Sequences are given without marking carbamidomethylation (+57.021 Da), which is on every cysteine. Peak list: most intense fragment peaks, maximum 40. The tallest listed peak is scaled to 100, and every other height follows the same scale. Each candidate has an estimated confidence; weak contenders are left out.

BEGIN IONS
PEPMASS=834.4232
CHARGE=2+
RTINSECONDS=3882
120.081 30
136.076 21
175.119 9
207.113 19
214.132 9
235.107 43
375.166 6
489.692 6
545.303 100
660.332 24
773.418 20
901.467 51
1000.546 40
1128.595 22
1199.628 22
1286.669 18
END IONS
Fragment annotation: 175.119 (y1 +R); 545.303 (y5); 660.332 (y6 +D); 773.418 (y7 +I); 901.467 (y8 +Q); 1000.546 (y9 +V); 1128.595 (y10 +Q); 1199.628 (y11 +A); 1286.669 (y12 +S); 235.107 (b2 +YA); 207.113 (a2); 120.081 (immonium F); 136.076 (immonium Y)
Sequence: YAFSAQVQIDPTATR - confident, 99%
Matched intensity: 95%
Residues whose order the peaks leave open: Y1-A2, P11-T14

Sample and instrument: The sample under study is from Microbacterium sp. Peptides were generated by digestion with trypsin. Data were collected on Q Exactive HF.